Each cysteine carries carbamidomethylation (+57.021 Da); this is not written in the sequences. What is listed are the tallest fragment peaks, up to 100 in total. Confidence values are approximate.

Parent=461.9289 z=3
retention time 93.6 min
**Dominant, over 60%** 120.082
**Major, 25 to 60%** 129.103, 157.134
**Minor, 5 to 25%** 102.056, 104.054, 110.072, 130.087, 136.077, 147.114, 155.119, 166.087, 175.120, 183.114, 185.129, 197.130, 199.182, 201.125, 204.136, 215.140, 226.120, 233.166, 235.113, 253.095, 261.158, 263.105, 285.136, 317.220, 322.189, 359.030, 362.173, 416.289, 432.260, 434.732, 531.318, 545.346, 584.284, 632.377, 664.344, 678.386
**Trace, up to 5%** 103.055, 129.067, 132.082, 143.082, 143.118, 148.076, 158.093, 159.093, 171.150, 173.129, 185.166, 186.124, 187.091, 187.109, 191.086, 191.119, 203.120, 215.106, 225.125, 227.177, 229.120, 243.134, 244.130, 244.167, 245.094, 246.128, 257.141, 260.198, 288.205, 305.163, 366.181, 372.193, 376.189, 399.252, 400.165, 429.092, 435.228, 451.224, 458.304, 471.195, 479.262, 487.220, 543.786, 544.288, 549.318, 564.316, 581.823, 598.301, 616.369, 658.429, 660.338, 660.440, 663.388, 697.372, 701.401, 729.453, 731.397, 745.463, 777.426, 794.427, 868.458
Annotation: y1 +K 147.114 | y2 +N 261.158 | y5 +LIE 616.369 | y6 +D 731.397 | y7 +H 868.458 | y7^2+ 434.732 | y9^2+ +AF 543.786 | b2 +AI 185.129 | y1-H2O 129.103 | y1-NH3 130.087 | y2-NH3 244.130 | y3-H2O 372.193 | y3-NH3^2+ 187.091 | a2 157.134 | internal HDL 366.181 | internal FHD 400.165 | internal HDLI 479.262 | E immonium 102.056 | H immonium 110.072 | F immonium 120.082 | y9^2+ isotope 544.288
Sequence: AIIAFHDLIENK
Match probability: 0.99
Mods: none
Formula: C64H102N16O18
Precursor mass error: +6.5 ppm
Matched intensity: 39%
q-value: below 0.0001
Species: Candida albicans
Measured neutral mass: 1382.765 Da
Further peaks fit a co-eluting peptide: ELFDVIGK/2 at m/z 460.76, with y2 204.136 | b2 243.134 | y3 317.220 | y4 416.289 | y5 531.318 | y6 678.386

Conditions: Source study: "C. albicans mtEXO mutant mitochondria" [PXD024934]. The sample derives from Candida albicans. Conditions of this sample: material: isolated mitochondria; extract: FASP trypsin digest. Proteolysis: trypsin. Spectra from LTQ Orbitrap Elite, fragmentation method HCD.